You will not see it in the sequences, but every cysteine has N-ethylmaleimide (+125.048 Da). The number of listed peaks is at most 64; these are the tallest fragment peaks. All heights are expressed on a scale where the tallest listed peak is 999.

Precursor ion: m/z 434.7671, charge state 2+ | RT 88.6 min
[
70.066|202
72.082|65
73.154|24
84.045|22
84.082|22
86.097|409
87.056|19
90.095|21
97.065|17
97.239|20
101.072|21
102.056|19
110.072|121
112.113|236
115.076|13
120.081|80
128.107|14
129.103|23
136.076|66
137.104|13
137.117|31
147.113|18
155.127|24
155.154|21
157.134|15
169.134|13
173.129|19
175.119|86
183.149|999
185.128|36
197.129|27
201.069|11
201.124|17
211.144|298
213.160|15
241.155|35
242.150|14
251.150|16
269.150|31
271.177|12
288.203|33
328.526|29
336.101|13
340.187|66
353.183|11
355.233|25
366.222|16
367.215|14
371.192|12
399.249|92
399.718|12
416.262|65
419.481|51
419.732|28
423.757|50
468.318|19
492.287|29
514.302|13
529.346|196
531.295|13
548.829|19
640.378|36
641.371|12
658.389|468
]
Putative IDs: {"LPELLQR": 0.65}
Measured neutral mass: 867.520 Da
Labelled peaks:
- 70.066: immonium P
- 84.045: immonium E-H2O
- 86.097: immonium L/I
- 101.072: immonium Q
- 102.056: immonium E
- 175.119: y1
- 183.149: a2
- 211.144: b2
- 242.150: int. LQ
- 340.187: b3
- 355.233: int. LLQ
- 416.262: y3
- 529.346: y4
- 640.378: y5-H2O
- 658.389: y5

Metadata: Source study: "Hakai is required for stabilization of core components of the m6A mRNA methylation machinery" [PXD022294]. The sample was obtained from Drosophila melanogaster. The sample: strain: S2R+; material: cells; silac mix: Hakai knockdown (heavy) vs lacZ control knockdown (light), forward. Proteolysis: trypsin. Acquired on Q Exactive Plus with HCD.